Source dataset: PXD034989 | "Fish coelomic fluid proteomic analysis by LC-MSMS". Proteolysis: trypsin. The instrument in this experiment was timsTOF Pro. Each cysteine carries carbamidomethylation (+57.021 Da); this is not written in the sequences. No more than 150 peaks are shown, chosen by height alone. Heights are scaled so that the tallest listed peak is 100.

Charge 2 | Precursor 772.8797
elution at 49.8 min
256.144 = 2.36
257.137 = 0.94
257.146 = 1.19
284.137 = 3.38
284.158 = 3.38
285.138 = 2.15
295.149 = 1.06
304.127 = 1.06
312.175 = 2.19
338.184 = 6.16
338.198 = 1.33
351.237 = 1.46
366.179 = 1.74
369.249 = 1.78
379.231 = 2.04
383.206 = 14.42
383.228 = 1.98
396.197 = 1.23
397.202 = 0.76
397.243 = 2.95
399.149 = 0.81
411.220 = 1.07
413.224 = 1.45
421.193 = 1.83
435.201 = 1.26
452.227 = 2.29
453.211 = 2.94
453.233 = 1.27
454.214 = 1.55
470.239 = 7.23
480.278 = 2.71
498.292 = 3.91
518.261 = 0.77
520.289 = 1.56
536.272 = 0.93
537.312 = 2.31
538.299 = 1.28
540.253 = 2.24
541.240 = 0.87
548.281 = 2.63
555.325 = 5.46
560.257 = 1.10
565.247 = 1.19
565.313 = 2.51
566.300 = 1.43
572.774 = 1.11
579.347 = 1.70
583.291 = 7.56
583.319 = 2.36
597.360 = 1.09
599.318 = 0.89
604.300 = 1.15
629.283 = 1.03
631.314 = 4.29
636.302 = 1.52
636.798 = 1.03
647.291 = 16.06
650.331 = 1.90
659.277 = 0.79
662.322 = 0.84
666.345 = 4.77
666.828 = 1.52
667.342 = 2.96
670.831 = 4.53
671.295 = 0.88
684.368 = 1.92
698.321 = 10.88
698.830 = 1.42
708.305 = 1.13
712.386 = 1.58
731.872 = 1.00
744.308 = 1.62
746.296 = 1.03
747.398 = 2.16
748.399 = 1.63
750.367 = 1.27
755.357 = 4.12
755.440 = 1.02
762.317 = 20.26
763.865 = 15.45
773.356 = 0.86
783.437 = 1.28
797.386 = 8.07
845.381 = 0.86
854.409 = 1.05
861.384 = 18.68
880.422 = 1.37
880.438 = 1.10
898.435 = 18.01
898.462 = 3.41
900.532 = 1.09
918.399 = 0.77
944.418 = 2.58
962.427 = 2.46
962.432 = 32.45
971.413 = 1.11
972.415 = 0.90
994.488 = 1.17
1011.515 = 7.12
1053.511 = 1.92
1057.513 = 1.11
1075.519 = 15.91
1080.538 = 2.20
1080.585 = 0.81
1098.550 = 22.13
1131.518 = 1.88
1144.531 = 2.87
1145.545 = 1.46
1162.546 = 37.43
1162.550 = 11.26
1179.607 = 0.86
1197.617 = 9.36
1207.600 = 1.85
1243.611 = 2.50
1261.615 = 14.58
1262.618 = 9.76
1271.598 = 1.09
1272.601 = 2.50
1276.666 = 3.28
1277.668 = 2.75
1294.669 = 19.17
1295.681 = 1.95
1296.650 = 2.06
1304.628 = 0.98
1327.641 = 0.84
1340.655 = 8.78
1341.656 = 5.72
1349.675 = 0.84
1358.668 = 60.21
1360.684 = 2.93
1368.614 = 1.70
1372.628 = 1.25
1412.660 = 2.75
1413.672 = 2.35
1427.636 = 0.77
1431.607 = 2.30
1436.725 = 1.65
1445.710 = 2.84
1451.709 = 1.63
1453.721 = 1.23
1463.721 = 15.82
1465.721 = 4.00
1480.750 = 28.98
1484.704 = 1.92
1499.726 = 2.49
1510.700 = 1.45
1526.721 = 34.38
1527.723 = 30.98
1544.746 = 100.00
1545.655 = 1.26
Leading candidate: WPVSLTVDSM(+15.99)THR
Confidence: almost certain, 99%
Molecular formula: C67H105N19O21S | Calculated monoisotopic mass: 1543.7453 Da | Mass error: -0.3 ppm | Matched intensity: 63% | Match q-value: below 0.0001 | Observed mass: 1543.745 Da | Residues whose order the peaks leave open: H12-R13
Labelled peaks:
m/z 312.175: y2+
m/z 413.224: y3+
m/z 560.257: y4+
m/z 647.291: y5+
m/z 762.317: y6+
m/z 861.384: y7+
m/z 962.432: y8+
m/z 1075.519: y9+
m/z 1162.550: y10+
m/z 1261.615: y11+
m/z 631.314: y11++
m/z 1358.668: y12+
m/z 284.137: b2+
m/z 383.206: b3+
m/z 470.239: b4+
m/z 583.319: b5+
m/z 684.368: b6+
m/z 783.437: b7+
m/z 898.462: b8+
m/z 295.149: y2-NH3+
m/z 396.197: y3-NH3+
m/z 583.291: y5-CH4SO+
m/z 629.283: y5-H2O+
m/z 698.321: y6-CH4SO+
m/z 744.308: y6-H2O+
m/z 797.386: y7-CH4SO+
m/z 898.435: y8-CH4SO+
m/z 944.418: y8-H2O+
m/z 1011.515: y9-CH4SO+
m/z 1057.513: y9-H2O+
m/z 1098.550: y10-CH4SO+
m/z 1144.531: y10-H2O+
m/z 572.774: y10-H2O++
m/z 1197.617: y11-CH4SO+
m/z 1243.611: y11-H2O+
m/z 1294.669: y12-CH4SO+
m/z 1340.655: y12-H2O+
m/z 670.831: y12-H2O++
m/z 452.227: b4-H2O+
m/z 565.313: b5-H2O+
m/z 256.144: a2+
m/z 555.325: a5+
m/z 755.440: a7+
m/z 763.865: p-H2O++
m/z 1544.746: p+
m/z 284.158: int. PVS
m/z 397.243: int. PVSL
m/z 498.292: int. PVSLT
m/z 597.360: int. PVSLTV
m/z 453.233: b4-H2O+ isotope
m/z 1262.618: y11+ isotope
m/z 1295.681: y12-CH4SO+ isotope
m/z 1341.656: y12-H2O+ isotope